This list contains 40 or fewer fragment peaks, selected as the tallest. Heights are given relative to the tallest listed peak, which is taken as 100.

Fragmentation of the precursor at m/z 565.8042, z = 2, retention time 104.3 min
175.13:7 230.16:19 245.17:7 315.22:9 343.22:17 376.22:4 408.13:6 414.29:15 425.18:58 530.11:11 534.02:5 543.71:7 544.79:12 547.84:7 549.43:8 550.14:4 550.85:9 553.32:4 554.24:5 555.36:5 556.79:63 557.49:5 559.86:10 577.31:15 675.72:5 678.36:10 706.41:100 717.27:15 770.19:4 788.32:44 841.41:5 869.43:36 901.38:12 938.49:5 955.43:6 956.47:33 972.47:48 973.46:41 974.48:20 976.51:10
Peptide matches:
#1 (tmt)-LAYEYSR (near certain)
Monoisotopic mass: 1129.5971 Da
Share of listed intensity explained: 65%
Bonds covered: 6 of 6
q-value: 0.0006
Protein match: Mitochondrial ornithine transporter 1 (Slc25a15, A0A0G2K309)
Location: 285-291
Taxon: Rattus norvegicus
Stretches of unproven order: none
Peak annotations:
| m/z | ion |
|---|---|
| 175.13 | y1 |
| 245.17 | y2-NH3 |
| 315.22 | a1 |
| 343.22 | b1 |
| 408.13 | y3-NH3 |
| 414.29 | b2 |
| 425.18 | y3 |
| 549.43 | a3 |
| 554.24 | y4 |
| 556.79 | parent-H2O++ |
| 577.31 | b3 |
| 678.36 | a4 |
| 706.41 | b4 |
| 717.27 | y5 |
| 770.19 | y6-H2O |
| 788.32 | y6 |
| 841.41 | a5 |
| 869.43 | b5 |
| 938.49 | b6-H2O |
| 956.47 | b6 |

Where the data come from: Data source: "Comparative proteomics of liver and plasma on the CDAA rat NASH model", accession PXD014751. Species sampled: Rattus norvegicus. Sample conditions: strain: Han Wistar (RjHan:WI); time: 12 weeks on diet; diet: CDAA and CSAA animals mixed in one TMT plex. The digest was prepared with trypsin. Run on Orbitrap Fusion Lumos, fragmented with CID. The fragment scans are low resolution (about ±0.5 m/z).